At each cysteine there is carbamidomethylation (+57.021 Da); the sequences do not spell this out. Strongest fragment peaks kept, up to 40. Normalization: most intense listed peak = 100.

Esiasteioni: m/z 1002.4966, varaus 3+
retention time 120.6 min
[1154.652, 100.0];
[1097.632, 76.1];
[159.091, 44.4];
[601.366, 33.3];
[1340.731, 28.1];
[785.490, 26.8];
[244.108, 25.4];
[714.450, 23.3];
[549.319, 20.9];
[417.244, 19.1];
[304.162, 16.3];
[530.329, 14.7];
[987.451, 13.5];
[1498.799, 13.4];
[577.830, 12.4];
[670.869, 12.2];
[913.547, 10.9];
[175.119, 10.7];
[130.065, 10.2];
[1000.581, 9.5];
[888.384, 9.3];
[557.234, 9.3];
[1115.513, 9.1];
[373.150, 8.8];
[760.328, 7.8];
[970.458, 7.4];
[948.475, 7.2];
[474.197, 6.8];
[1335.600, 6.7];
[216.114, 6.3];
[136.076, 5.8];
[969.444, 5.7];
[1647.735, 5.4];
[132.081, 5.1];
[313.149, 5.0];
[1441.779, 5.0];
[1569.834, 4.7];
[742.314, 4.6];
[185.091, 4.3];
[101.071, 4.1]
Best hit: GWETTGQQVQGYTAGTWGPSQAIALIER
How sure: 0.99
Other possibilities: n/a
Molecular formula: C133H201N37O43 | Intensity explained: 95% | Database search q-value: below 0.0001 | Observed mass: 3004.468 Da | Stretches of unproven order: G1-W2, T5-Q7, G11-Y12
Fragment annotation: 1154.652 (y11), 1097.632 (y10), 159.091 (W immonium), 601.366 (y5), 1340.731 (y12), 785.490 (y7), 244.108 (b2), 714.450 (y6), 549.319 (y10^2), 417.244 (y3), 304.162 (y2), 530.329 (y4), 987.451 (b9), 1498.799 (y14), 577.830 (y11^2), 670.869 (y12^2), 913.547 (y8), 175.119 (y1), 1000.581 (y9), 888.384 (b8), 557.234 (b5-H2O), 1115.513 (b10), 373.150 (b3), 760.328 (b7), 474.197 (b4), 1335.600 (b12), 216.114 (a2), 136.076 (Y immonium), 969.444 (b9-H2O), 1647.735 (b16-H2O), 313.149 (internal-PSQ), 1441.779 (y13), 1569.834 (y15), 742.314 (b7-H2O), 185.091 (internal-PS), 101.071 (Q immonium)

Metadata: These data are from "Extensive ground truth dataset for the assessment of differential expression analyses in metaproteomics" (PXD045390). Protein cleavage by trypsin. Instrument: Orbitrap Exploris 480, HCD.